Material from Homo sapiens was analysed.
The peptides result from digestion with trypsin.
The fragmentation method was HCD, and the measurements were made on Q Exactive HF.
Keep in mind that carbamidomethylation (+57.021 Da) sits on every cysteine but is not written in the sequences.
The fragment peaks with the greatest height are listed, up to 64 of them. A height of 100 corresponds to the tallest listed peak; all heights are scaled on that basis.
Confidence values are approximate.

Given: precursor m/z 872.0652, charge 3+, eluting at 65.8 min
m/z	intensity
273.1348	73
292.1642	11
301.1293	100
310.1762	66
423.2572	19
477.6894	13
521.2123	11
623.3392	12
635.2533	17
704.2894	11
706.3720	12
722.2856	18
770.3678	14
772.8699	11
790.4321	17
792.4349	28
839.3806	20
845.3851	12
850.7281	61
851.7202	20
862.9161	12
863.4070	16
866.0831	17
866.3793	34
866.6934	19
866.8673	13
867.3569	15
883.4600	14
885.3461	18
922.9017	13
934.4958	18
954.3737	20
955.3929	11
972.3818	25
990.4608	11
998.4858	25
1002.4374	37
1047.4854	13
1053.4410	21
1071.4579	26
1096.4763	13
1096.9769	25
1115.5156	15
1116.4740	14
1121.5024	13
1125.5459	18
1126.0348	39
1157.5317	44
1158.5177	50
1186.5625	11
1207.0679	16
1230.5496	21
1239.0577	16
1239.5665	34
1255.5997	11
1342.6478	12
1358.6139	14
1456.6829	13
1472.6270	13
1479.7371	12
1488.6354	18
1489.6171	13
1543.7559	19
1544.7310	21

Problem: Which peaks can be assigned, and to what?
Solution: y2 = 310.1762 | y3 = 423.2572 | y5 = 623.3392 | y6 = 770.3678 | y7 = 883.4600 | y8 = 998.4858 | y10 = 1255.5997 | y11 = 1342.6478 | y12 = 1456.6829 | y13 = 1543.7559 | y17(2+) = 990.4608 | y18(2+) = 1047.4854 | y20(2+) = 1157.5317 | y21(2+) = 1239.0577 | b2 = 301.1293 | b4 = 521.2123 | b5 = 635.2533 | b6 = 722.2856 | b7 = 885.3461 | b8 = 972.3818 | b9 = 1071.4579 | b15(2+) = 866.3793 | b16(2+) = 922.9017 | b19(2+) = 1096.4763 | y2-H2O = 292.1642 | y6-CH4SO = 706.3720 | y13-CH4SO = 1479.7371 | y21-NH3(2+) = 1230.5496 | b6-H2O = 704.2894 | b7-H2O = 867.3569 | b8-H2O = 954.3737 | b8-H2O(2+) = 477.6894 | b9-H2O = 1053.4410 | a2 = 273.1348 | prec-CH4SO(3+) = 850.7281 | b19(2+) 13C = 1096.9769 | y21(2+) 13C = 1239.5665

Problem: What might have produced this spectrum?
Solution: HYGYNSYSVSNSEKDIM(ox)AEIYK (prob. 0.99)

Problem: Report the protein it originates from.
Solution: Cathepsin B (CTSB, P07858), residues 224 to 245.

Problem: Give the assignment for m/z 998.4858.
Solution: At m/z 998.4858 the ion is y8, which denotes the last 8 residues (DIMAEIYK), charge 1+.

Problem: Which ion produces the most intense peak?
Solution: mz=301.1293; ion=b2; description=the first 2 residues (HY), charge 1+

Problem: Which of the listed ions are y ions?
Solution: y2, y3, y5, y6, y7, y8, y10, y11, y12, y13, y17, y18, y20 and y21.